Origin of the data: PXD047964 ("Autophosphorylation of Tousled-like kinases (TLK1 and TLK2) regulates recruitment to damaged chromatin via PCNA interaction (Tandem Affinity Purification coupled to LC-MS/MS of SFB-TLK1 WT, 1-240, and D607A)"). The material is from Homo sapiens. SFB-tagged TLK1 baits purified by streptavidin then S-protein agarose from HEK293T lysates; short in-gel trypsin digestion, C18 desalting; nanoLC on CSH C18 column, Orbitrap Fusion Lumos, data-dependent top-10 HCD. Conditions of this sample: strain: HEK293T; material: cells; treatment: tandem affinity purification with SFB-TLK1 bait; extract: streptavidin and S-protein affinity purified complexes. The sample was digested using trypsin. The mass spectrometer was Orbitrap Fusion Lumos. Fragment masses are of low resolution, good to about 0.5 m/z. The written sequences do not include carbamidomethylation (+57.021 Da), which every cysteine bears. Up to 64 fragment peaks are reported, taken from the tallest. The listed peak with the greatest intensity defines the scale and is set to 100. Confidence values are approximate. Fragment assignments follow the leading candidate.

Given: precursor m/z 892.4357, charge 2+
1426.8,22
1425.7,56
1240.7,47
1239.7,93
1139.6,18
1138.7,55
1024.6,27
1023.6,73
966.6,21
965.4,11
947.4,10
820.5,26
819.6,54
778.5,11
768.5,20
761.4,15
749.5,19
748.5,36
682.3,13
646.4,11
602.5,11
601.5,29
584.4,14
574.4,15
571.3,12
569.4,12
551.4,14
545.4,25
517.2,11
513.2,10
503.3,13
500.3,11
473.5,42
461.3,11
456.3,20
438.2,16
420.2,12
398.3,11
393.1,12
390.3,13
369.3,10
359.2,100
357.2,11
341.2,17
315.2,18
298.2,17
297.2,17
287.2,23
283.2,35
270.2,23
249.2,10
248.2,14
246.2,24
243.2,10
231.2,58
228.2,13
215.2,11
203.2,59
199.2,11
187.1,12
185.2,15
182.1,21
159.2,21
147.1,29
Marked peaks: y1 147.1; y2 246.2; y4 473.5; y5 601.5; y6 748.5; y7 819.6; y8 966.6; y9 1023.6; y10 1138.7; y11 1239.7; y12 1425.7; b2 231.2; b4 545.4; b5 646.4; b6 761.4; b8 965.4; y2-18 228.2; y4-17 456.3; y5-17 584.4; b3-18 341.2; b8-18 947.4; a2 203.2; a4 517.2; b3 or y3 359.2; imm W 159.2; y5 isotope 602.5; y6 isotope 749.5; y7 isotope 820.5; y9 isotope 1024.6; y10 isotope 1139.6; y11 isotope 1240.7; y12 isotope 1426.8
Peptide matches:
* TEQWTDGFAFQNLVK (near certain, 99%)
Formula: C82H118N20O25
Calculated monoisotopic mass: 1782.8577 Da
Matched intensity: 70%
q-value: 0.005
Species: Homo sapiens
Precursor neutral mass: 1782.857 Da
Stretches of unproven order: T1-E2, N12-L13